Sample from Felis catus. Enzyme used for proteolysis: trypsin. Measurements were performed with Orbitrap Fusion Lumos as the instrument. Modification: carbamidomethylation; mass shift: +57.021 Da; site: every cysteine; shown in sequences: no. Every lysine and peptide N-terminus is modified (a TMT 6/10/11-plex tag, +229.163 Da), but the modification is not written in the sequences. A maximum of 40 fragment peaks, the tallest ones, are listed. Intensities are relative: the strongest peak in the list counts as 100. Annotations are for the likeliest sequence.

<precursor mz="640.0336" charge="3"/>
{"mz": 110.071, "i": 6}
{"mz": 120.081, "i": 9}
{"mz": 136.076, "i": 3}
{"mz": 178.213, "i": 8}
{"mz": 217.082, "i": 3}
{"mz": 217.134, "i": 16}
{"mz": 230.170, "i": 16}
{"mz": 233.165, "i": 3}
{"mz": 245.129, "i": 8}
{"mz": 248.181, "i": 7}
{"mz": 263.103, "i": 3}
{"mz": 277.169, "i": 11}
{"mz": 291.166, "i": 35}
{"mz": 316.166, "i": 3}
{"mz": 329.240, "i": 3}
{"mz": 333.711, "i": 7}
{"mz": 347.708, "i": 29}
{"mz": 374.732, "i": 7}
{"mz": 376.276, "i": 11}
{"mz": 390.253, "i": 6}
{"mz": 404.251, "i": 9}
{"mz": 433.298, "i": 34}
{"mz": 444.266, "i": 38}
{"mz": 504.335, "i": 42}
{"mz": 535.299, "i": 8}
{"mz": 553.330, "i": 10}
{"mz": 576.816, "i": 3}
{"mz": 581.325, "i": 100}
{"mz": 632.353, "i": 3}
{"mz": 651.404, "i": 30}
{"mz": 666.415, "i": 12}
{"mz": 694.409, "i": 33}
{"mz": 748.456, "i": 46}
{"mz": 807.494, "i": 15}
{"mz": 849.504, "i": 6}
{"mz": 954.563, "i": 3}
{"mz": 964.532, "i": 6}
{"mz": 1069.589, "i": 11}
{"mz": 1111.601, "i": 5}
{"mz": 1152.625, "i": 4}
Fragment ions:
376.276,y(1)
433.298,y(2)
504.335,y(3)
651.404,y(4)
748.456,y(5)
374.732,y(5)^2+
849.504,y(6)
964.532,y(7)
1111.601,y(8)
329.240,b(1)
444.266,b(2)
581.325,b(3)
291.166,b(3)^2+
694.409,b(4)
347.708,b(4)^2+
807.494,b(5)
404.251,b(5)^2+
954.563,b(6)
1069.589,b(7)
535.299,b(7)^2+
1152.625,b(8)-H2O
576.816,b(8)-H2O^2+
553.330,a(3)
666.415,a(4)
217.082,DT internal
217.134,PF-CO internal
245.129,PF internal
263.103,FD internal
316.166,PFA internal
110.071,imm H
120.081,imm F
230.170,intact tag
Sequence: VDHIIFDTPFAGK - 99%
Formula: C85[13C]8H142N18[15N]2O23
Matched intensity: 92%
Bonds covered: 12 of 12
Protein match: Biotinidase (BTD, A0ABI7ZYL9)
Protein's organism: Felis catus
Precursor neutral mass: 1917.079 Da